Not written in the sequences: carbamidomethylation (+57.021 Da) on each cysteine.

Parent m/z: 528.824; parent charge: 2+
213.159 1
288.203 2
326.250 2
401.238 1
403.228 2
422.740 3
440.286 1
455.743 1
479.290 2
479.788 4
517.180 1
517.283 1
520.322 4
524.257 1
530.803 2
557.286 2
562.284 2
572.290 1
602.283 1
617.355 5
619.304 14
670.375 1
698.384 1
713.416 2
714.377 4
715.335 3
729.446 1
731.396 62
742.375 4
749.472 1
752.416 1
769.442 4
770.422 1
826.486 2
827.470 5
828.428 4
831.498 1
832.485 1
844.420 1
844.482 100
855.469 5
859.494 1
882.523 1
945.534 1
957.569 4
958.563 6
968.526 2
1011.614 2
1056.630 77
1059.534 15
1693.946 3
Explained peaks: 288.20 y2 +IR, 403.23 y3 +D, 617.36 y4 +K[+86.0368], 731.40 y5 +N, 844.48 y6 +I, 422.74 y6^2, 957.57 y7 +L, 479.29 y7^2, 213.16 b2 +VL, 326.25 b3 +I, 440.29 b4 +N, 769.44 b6 +K[+86.0368]D, 882.52 b7 +I, 714.38 y5-17, 826.49 y6-18, 827.47 y6-17, 752.42 b6-17, 1056.63 precursor, 557.29 int(INK[+86.0368]D)
Matches: {"VLINK[+86.0368]DIR": 0.90}
PTMs: hydroxyisobutyrylation on K5
Elemental formula: C47H85N13O14
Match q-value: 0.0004
From protein: Calreticulin (Calr, P14211)
Precursor neutral mass: 1055.633 Da
Cleavage: one end was not made by the enzyme
Order not fixed by the main ion series: none

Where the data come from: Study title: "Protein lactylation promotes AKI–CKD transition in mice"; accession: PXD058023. Species sampled: Mus musculus. The peptides result from digestion with trypsin. The instrument in this experiment was timsTOF Pro. Charge deconvolution was applied to those fragments whose charge was readable.